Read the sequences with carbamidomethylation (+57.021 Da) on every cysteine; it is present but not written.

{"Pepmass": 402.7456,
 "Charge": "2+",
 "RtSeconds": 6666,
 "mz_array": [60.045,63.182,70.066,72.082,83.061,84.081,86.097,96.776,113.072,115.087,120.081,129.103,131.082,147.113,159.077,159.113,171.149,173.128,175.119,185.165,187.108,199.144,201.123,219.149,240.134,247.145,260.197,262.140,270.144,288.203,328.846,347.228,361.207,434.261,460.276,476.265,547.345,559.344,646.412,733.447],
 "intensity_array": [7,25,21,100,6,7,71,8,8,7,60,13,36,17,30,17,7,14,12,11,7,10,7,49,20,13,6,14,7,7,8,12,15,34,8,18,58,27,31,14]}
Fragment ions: 147.113 (y1), 260.197 (y2), 347.228 (y3), 434.261 (y4), 547.345 (y5), 646.412 (y6), 733.447 (y7), 159.077 (b2), 129.103 (y1-H2O), 240.134 (b3-H2O), 131.082 (a2), 159.113 (internal-SV-CO), 173.128 (internal-LS-CO), 187.108 (internal-SV), 201.123 (internal-LS), 60.045 (imm(S)), 72.082 (imm(V)), 84.081 (imm(K-NH3)), 86.097 (imm(L/I))
Suggested sequence: ASVLSSLK [0.99]
Molecular formula: C35H65N9O12
Calculated mass: 803.4753 Da
Precursor error: +1.7 ppm
Explained intensity: 59%
Cleavages seen: 7 of 7
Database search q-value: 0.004
Specificity: one end was not made by the enzyme

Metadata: The proteins were cleaved with trypsin. The measurements used Q Exactive as the mass spectrometer and HCD for fragmentation.